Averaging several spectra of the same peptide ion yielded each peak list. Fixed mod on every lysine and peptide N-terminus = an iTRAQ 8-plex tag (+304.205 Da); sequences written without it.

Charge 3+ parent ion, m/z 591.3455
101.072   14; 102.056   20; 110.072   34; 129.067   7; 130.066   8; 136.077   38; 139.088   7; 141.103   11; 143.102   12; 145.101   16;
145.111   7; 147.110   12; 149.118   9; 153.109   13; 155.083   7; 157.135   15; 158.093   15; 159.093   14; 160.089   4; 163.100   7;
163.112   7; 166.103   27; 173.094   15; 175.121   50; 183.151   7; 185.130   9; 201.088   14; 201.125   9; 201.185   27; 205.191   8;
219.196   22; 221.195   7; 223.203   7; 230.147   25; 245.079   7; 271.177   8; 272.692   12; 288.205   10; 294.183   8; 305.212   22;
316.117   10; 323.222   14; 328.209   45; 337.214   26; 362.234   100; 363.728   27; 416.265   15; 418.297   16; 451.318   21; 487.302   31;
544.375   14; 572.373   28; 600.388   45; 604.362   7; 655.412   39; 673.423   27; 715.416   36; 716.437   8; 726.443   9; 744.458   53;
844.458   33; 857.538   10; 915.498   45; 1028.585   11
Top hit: GPITALAEDLAQLR
Reliability: 99%
Modified residues: only the fixed ones
Monoisotopic mass: 1771.0147 Da
Backbone bonds with an ion: 12 of 13
Protein match: Iron uptake system component EfeO (efeO, P0AB24)
Location: 356-369
Protein's organism: Escherichia coli
Order not fixed by the main ion series: P2-I3
What each peak is:
- b1, 362.23
- b5, 744.46
- y1, 175.12
- y5, 600.39
- y8, 915.50
- b4-H2O, 655.41
- y6, 715.42
- y7, 844.46
- y4, 487.30
- b3, 572.37
- b4, 673.42
- tag ion, 305.21
- imm(E), 102.06
- internal-TA-CO, 145.10
- y3, 416.27
- internal-AL-CO, 157.14
- y1-NH3, 158.09
- internal-TA, 173.09
- internal-AE, 201.09
- imm(Q), 101.07
- a3, 544.38
- y9, 1028.59
- y2, 288.21
- internal-AED, 316.12
- b6, 857.54
- internal-AL, 185.13
- b5-H2O, 726.44
- y2-NH3, 271.18
- internal-TA-H2O, 155.08
- internal-ED, 245.08

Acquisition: The analysed material came from Escherichia coli. MS2 fragmentation method: HCD.